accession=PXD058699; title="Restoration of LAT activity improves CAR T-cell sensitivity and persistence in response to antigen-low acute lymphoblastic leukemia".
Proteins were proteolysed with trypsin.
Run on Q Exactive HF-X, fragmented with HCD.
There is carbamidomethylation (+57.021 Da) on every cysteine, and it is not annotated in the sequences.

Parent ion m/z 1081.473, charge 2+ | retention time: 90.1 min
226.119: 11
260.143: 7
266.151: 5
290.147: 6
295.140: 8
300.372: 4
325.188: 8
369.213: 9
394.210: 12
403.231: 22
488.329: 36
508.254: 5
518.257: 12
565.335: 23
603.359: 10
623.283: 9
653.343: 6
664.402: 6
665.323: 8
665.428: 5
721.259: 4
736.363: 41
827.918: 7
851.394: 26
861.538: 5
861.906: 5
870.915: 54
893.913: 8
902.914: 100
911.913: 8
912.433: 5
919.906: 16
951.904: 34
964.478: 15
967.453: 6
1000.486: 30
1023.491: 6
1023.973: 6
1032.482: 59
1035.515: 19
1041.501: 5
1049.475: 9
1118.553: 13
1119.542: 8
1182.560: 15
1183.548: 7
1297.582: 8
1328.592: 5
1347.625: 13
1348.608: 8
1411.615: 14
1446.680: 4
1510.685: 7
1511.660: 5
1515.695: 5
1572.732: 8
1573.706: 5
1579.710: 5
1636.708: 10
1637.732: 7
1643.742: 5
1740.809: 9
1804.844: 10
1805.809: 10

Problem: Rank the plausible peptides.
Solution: MKPAGS[Phospho]VNDM[Oxidation]ALDAFDLDR
P(correct): 0.99
Runners-up: n/a

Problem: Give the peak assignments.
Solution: y17-H3PO4^2 at 902.914, parent-H3PO4^2 at 1032.482, y6 at 736.363, y17^2 at 951.904, y7 at 851.394, y3 at 403.231, y9 at 1035.515, y17-CH4SO^2 at 919.906, y10 at 1182.560, y8 at 964.478, y12 at 1411.615, y10-CH4SO at 1118.553, y12-CH4SO at 1347.625, y4 at 518.257, int. PAG at 226.119, y17-H3PO4 at 1804.844, parent-CH4SO^2 at 1049.475, y5 at 665.323, y11 at 1297.582, b2 at 260.143, y13 at 1510.685, y2 at 290.147, b7-H3PO4 at 653.343, b13-H3PO4 at 1328.592, y14-H3PO4 at 1579.710

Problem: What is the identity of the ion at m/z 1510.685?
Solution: For m/z 1510.685, the assignment is y13: the last 13 residues (VNDMALDAFDLDR), charge 1+.

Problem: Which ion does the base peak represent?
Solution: The annotation at m/z 902.914 is y17-H3PO4^2, which stands for the last 17 residues (PAGSVNDMALDAFDLDR), charge 2+ after loss of phosphoric acid.

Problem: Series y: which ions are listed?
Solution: y2, y3, y4, y5, y6, y7, y8, y9, y10, y11, y12, y13 and y17.